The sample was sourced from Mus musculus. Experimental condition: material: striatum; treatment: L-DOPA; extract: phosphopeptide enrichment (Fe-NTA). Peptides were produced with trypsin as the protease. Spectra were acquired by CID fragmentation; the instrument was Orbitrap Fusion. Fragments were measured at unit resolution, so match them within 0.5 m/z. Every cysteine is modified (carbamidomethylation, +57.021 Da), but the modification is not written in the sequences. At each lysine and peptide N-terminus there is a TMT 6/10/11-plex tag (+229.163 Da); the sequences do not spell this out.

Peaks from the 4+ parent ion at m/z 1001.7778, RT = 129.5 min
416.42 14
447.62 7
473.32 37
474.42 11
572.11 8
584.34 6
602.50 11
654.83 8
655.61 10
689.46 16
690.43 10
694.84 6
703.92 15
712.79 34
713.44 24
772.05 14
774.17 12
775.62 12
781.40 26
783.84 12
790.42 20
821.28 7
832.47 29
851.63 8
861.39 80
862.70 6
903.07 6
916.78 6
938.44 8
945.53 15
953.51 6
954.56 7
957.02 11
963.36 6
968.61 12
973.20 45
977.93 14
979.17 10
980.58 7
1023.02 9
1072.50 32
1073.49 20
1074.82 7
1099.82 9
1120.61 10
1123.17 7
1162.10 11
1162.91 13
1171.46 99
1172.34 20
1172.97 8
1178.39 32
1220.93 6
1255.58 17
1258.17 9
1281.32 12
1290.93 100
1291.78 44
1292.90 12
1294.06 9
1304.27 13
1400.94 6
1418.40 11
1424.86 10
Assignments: [(473.32, "y2+ +PK"), (602.50, "y3+ +E"), (689.46, "y4+ +S"), (790.42, "y5+ +T"), (861.39, "y6+ +A"), (1424.86, "y11+"), (712.79, "y11++"), (832.47, "y14++ +PAA"), (1400.94, "y23++"), (416.42, "b2+ +AD"), (953.51, "b7+"), (938.44, "b13++"), (1171.46, "b18++"), (781.40, "b18+++"), (1255.58, "b20++ +PA"), (1290.93, "b21++ +A"), (1072.50, "b27+++"), (783.84, "y13++ or y14-H3PO4++"), (474.42, "y2+ 13C")]
Sequences that fit:
1) ADPVLLN(+0.98)NHSNLKPAPTVPAAPSS(+79.97)PDATSEPK, 70%
2) ADPVLLNN(+0.98)HSNLKPAPTVPAAPSS(+79.97)PDATSEPK, 15%
3) something unlisted, 15%
From protein: Cell cycle exit and neuronal differentiation protein 1 (Cend1, Q9JKC6) | Residues: 67-98 | Observed mass: 4003.082 Da